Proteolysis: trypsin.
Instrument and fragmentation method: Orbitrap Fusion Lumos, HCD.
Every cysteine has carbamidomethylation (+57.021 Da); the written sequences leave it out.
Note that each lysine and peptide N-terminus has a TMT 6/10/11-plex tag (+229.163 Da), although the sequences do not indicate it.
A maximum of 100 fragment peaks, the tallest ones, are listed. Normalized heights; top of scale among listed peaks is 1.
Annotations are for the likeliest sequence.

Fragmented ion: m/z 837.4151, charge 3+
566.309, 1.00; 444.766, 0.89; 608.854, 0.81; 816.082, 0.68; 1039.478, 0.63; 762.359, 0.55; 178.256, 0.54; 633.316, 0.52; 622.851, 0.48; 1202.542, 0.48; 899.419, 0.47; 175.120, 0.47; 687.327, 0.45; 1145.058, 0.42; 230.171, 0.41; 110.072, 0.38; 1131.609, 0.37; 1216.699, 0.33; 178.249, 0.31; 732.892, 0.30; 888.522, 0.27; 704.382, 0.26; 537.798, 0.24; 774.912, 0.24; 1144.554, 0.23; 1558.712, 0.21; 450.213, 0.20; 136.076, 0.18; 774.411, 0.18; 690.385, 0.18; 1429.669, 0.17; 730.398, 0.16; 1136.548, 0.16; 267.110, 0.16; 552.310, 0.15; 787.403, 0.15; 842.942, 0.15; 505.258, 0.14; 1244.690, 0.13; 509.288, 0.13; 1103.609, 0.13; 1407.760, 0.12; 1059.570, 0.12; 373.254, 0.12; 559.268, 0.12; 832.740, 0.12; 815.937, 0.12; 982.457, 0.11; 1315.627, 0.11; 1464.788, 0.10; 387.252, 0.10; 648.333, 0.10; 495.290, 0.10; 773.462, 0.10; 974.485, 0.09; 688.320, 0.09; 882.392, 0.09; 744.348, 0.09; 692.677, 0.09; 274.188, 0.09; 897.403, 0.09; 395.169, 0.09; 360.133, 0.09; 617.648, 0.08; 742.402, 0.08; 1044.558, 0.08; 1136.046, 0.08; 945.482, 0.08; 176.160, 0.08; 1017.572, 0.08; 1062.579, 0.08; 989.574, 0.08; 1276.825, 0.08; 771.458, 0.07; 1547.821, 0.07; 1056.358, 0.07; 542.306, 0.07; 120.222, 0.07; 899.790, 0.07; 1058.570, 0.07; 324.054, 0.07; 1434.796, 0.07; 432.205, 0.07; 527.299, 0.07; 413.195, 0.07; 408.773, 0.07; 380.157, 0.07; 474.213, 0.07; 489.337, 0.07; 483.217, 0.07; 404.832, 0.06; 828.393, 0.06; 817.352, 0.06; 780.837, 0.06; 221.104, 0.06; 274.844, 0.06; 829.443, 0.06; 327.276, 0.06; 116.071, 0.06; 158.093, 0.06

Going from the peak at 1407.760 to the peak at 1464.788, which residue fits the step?
The residue mass of glycine (G) is 57.021, which matches the gap of 57.028.

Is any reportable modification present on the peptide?
Yes, the peptide carries oxidation on M11.

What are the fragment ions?
175.120 y1 +R
274.188 y2 +V
505.258 y4 +CA
633.316 y5 +Q
762.359 y6 +E
899.419 y7 +H
450.213 y7++
387.252 b3++ +GKE
888.522 b4 +D
444.766 b4++
1017.572 b5 +E
509.288 b5++
537.798 b6++ +G
1131.609 b7 +G
566.309 b7++
1244.690 b8 +I
622.851 b8++
1407.760 b9 +Y
704.382 b9++
1464.788 b10 +G
732.892 b10++
158.093 y1-NH3
744.348 y6-H2O
882.392 y7-NH3
982.457 y8-CH4SO
1039.478 y9-CH4SO
1202.542 y10-CH4SO
1315.627 y11-CH4SO
1429.669 y13-CH4SO
1558.712 y14-CH4SO
1547.821 b11-CH4SO
989.574 a5
1103.609 a7
1216.699 a8
816.082 p-CH4SO+++
267.110 int. HE
360.133 int. QCA
395.169 int. HEQ
110.072 imm(H)
136.076 imm(Y)
230.171 cleaved tag

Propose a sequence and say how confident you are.
GKEDEGGIYGM(ox)HEQCAVR (very strong)